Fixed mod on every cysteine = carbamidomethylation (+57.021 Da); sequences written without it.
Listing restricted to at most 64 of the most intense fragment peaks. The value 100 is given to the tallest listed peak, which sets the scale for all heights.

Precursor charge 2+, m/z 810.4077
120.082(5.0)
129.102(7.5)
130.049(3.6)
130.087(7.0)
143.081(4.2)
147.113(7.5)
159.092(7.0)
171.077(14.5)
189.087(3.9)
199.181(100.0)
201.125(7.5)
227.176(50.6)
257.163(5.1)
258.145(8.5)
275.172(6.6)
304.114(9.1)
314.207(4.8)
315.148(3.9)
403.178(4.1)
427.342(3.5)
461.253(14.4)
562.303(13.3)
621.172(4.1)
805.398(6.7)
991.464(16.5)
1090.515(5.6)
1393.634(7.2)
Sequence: ILSTDVDAGWTWQK (high)
Mods: none | Calculated mass: 1618.7991 Da | Precursor error: +1.1 ppm | Explained intensity: 93% | Cleavages seen: 9 of 13 | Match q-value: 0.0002 | Protein's organism: Sordaria macrospora | Measured neutral mass: 1618.801 Da
Ions assigned: 129.102 y1-H2O, 130.087 y1-NH3, 147.113 y1, 159.092 W immonium, 171.077 int. ST-H2O, 189.087 int. ST, 199.181 a2, 201.125 int. LS, 227.176 b2, 257.163 y2-H2O, 258.145 y2-NH3, 275.172 y2, 304.114 int. STD, 314.207 b3, 315.148 int. WQ, 461.253 y3, 562.303 y4, 805.398 y6, 991.464 y8, 1090.515 y9, 1393.634 y12

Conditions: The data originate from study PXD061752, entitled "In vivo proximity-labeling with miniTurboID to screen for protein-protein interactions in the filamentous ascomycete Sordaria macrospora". Derived from Sordaria macrospora. The digest was prepared with trypsin. Acquisition was done on Q Exactive HF. Multiply charged fragments may be listed at their singly charged m/z, since the data were charge-deconvoluted.